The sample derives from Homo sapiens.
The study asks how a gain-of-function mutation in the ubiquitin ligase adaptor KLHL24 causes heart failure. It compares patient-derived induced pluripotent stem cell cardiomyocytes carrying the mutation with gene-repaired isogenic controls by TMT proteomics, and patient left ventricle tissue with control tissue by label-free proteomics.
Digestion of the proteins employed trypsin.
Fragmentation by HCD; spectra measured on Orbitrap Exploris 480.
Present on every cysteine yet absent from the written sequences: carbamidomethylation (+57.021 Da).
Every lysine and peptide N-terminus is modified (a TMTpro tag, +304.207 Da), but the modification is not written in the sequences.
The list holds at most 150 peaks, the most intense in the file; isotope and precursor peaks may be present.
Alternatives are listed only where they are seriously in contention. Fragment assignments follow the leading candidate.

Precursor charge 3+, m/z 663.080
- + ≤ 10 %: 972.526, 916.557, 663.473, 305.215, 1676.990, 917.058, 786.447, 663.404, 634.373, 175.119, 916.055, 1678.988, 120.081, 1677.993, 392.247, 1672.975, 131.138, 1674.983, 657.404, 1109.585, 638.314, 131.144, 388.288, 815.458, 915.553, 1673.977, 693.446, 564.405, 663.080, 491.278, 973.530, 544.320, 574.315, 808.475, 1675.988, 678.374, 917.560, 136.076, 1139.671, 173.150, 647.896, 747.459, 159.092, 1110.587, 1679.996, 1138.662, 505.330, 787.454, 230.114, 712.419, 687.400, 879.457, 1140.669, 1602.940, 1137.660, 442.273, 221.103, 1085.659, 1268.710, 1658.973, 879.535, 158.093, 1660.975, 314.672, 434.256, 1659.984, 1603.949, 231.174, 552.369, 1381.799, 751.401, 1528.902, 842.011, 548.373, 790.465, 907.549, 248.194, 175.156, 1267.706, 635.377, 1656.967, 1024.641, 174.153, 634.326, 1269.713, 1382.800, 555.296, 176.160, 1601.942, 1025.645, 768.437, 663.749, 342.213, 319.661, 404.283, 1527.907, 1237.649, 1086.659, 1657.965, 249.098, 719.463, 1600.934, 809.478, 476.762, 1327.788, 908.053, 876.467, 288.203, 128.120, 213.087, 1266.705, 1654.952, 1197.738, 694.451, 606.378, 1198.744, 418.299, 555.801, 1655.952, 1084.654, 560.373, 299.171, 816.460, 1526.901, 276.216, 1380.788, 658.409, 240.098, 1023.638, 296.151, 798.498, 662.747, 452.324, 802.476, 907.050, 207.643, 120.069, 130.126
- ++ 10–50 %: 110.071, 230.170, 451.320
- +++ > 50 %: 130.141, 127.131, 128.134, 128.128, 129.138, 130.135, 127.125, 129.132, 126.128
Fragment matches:
126.128 → tag reporter
127.125 → tag reporter
127.131 → tag reporter
128.128 → tag reporter
128.134 → tag reporter
129.132 → tag reporter
129.138 → tag reporter
130.135 → tag reporter
130.141 → tag reporter
131.138 → tag reporter
131.144 → tag reporter
305.215 → whole tag
392.247 → b1+
451.320 → y1+
452.324 → y1+ 13C
505.330 → b2+
564.405 → y2+
606.378 → a3+
634.373 → b3+
635.377 → b3+ 13C
647.896 → b6++
657.404 → precursor-NH3+++
663.080 → precursor+++
693.446 → y3+
694.451 → y3+ 13C
712.419 → b7++
719.463 → a4+
747.459 → b4+
790.465 → y4-H2O+
798.498 → y8++
808.475 → y4+
809.478 → y4+ 13C
Candidate: SIEIKDELK
Match confidence: 0.99
Modified residues: only the fixed ones; Molecular formula: C71[13C]21H158N14[15N]6O26; Intensity explained: 76%; Cleavages seen: 8 of 8; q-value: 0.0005; Stretches of unproven order: none
Probable second peptide in the scan: EGM(+15.99)LQHWELGQALR, charge 3, m/z 663.35; its peaks: y1+ 175.119, y2+ 288.203, b2+ 491.278, y5+ 544.320, b3+ 638.314, b4+ 751.401, y7+ 786.447, b5+ 879.457, y8+ 972.526, y9+ 1109.585, y10+ 1237.649